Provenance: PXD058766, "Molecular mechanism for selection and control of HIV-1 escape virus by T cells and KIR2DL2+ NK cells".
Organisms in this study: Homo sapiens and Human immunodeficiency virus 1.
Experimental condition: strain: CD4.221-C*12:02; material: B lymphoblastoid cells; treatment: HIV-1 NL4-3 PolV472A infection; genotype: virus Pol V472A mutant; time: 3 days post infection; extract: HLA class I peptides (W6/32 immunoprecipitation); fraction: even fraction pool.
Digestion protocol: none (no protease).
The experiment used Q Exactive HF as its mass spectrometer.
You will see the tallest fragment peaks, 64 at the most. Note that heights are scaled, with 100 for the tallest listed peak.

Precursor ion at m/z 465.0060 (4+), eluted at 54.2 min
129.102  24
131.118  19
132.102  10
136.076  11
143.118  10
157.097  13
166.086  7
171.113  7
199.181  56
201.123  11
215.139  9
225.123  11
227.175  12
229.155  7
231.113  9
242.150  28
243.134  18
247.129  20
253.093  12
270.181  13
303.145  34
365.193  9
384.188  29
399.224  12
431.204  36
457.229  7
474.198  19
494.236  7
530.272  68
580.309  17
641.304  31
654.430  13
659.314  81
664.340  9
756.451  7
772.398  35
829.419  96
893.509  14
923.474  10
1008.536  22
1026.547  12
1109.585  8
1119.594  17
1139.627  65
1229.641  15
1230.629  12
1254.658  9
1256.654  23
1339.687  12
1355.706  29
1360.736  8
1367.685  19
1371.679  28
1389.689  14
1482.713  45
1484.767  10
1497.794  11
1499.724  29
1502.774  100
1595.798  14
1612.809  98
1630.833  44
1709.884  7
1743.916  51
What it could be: {"LLQFTDKRFQPVHDL": "very high, 99%"}
PTMs: none; Bonds covered: 10 of 14; Observed mass: 1855.995 Da; Residues whose order the peaks leave open: K7-Q10, P11-V12
Annotation: y1 (132.10) | a2 (199.18) | b2 (227.18) | y2 (247.13) | y3 (384.19) | y5 (580.31) | y9 (1139.63) | y10 (1254.66) | y11 (1355.71) | y12-H2O (1484.77) | y12 (1502.77) | y13-H2O (1612.81) | y13 (1630.83) | y14 (1743.92)
Likely interfering peptide: VGIEVGAHF/2 at m/z 464.75, with b2 (157.10) | y1 (166.09) | b3 (270.18) | y2 (303.15) | b4 (399.22) | y4 (431.20) | y5 (530.27) | y6 (659.31) | y7 (772.40) | y8 (829.42)